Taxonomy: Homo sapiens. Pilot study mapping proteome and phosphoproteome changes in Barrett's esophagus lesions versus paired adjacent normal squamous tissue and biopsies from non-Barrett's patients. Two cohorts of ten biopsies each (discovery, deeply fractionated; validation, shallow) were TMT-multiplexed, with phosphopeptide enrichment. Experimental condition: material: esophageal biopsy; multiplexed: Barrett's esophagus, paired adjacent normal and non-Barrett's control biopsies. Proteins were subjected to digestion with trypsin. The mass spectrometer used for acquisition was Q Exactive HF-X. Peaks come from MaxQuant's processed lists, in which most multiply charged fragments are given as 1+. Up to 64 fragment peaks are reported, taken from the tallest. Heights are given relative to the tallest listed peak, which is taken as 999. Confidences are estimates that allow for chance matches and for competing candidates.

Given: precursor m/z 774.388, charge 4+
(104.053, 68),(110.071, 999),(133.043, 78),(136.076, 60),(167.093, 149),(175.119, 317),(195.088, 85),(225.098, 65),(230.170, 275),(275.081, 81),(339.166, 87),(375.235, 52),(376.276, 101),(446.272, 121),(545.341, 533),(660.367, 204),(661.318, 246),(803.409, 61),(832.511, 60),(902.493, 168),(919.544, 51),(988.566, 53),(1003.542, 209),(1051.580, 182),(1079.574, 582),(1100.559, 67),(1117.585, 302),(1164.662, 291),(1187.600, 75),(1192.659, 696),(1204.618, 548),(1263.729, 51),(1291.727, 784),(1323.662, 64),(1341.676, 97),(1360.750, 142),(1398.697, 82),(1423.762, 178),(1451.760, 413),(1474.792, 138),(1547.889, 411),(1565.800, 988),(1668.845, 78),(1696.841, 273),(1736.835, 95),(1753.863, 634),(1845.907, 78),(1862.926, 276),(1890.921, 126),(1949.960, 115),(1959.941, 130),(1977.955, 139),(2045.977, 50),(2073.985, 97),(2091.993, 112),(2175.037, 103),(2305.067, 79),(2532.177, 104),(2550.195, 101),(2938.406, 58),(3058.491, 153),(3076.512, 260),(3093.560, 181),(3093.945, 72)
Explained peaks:
175.119 y_1
375.235 y_3
446.272 y_4
545.341 y_5
660.367 y_6
902.493 y_8
1003.542 y_9
1117.585 y_10
1204.618 y_11
1341.676 y_12
1398.697 y_13
832.511 b_3
919.544 b_4
1079.574 b_5
1192.659 b_6
1291.727 b_7
1451.760 b_8
1565.800 b_9
1696.841 b_10
1753.863 b_11
1890.921 b_12
1977.955 b_13
2091.993 b_14
2550.195 b_18
1100.559 y_10-NH3
1187.600 y_11-NH3
1323.662 y_12-H2O
1736.835 b_11-NH3
1959.941 b_13-H2O
2073.985 b_14-H2O
2175.037 b_15-H2O
2305.067 b_16-NH3
2532.177 b_18-H2O
1051.580 a_5
1164.662 a_6
1263.729 a_7
1423.762 a_8
1668.845 a_10
1862.926 a_12
1949.960 a_13
167.093 int GH-CO
195.088 int GH
225.098 int HS
275.081 int C[Carbamidomethyl]N
104.053 imm. M
110.071 imm. H
133.043 imm. C(cam)
230.170 cleaved tag
Suggested sequence: [TMT6plex]-MK[TMT6plex]NSC[Carbamidomethyl]IVC[Carbamidomethyl]NMGHSNTEIDVASLR
Estimated confidence: 99%
Formula: C121[13C]8H218N36[15N]2O41S4
Calculated mass: 3093.5234 Da
Bond coverage: 18 of 22
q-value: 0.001
Protein: Adenosylhomocysteinase 3 (AHCYL2, Q96HN2)
Protein's organism: Homo sapiens